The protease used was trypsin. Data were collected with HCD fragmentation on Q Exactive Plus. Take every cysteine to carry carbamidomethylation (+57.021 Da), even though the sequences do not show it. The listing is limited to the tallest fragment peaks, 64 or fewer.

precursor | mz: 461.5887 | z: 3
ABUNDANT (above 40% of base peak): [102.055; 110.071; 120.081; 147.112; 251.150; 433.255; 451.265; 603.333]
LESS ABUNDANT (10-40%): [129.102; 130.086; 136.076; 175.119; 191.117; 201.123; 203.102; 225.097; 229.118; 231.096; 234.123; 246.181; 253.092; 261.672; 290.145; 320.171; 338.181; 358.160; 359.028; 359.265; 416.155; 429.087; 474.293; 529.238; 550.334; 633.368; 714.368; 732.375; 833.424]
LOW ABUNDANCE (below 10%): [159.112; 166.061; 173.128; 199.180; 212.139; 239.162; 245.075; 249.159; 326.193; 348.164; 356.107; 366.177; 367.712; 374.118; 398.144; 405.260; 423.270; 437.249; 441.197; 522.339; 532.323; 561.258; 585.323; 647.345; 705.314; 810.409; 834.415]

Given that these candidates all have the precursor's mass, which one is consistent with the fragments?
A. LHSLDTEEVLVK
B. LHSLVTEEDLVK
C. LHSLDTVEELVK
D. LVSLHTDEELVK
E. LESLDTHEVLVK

Which one? B, LHSLVTEEDLVK. The b and y ion matches total 6 for A, 12 for B, 6 for C, 7 for D and 3 for E.

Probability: 99%
Interpreted peaks:
102.055: immonium E
110.071: immonium H
129.102: y1-H2O
130.086: y1-NH3
147.112: y1
173.128: internal-SL-CO
201.123: internal-SL
203.102: internal-TE-CO
225.097: internal-HS
229.118: internal-DL
231.096: internal-TE
245.075: internal-ED
246.181: y2
251.150: b2
320.171: b3-H2O
326.193: b6²⁺
338.181: b3
356.107: internal-EED-H2O
358.160: internal-EDL
359.265: y3
374.118: internal-EED
423.270: a4
433.255: b4-H2O
437.249: internal-HSLV
451.265: b4
474.293: y4
522.339: a5
532.323: b5-H2O
550.334: b5
585.323: y5-H2O
603.333: y5
633.368: b6-H2O
714.368: y6-H2O
732.375: y6
833.424: y7
Probable co-eluting peptide: HDYLFGSVGDDR, charge 3, m/z 460.88; its peaks: y1 175.119, b2 253.092, y2 290.145, b3 416.155, b4 529.238, y5 561.258, y7 705.314